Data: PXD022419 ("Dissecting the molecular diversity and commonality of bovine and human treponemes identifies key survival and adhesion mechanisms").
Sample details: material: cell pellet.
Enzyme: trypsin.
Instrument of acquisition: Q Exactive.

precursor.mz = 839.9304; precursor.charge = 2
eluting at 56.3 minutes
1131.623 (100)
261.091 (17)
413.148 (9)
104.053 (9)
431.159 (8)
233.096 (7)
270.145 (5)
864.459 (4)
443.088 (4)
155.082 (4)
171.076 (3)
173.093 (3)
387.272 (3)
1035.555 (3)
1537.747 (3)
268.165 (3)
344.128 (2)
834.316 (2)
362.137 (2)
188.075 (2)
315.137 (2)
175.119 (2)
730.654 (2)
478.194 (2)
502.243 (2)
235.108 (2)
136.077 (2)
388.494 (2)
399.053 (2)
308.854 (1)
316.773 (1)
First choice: METSVPGIYAAGDVIR
Estimated confidence: 90%
Modifications: none
Theoretical neutral mass: 1677.8396 Da
Intensity explained: 77%
Observed mass: 1677.846 Da
Residues the ladder does not order: M1-E2, S4-V5, P6-I8, Y9-D13, V14-I15
What each peak is:
175.12	y1
387.27	y3
864.46	y8
1131.62	y11
261.09	b2
362.14	b3
344.13	b3-H2O
431.16	b4-H2O
233.10	a2
155.08	internal PG
235.11	internal YA
268.17	internal PGI
104.05	imm. M
136.08	imm. Y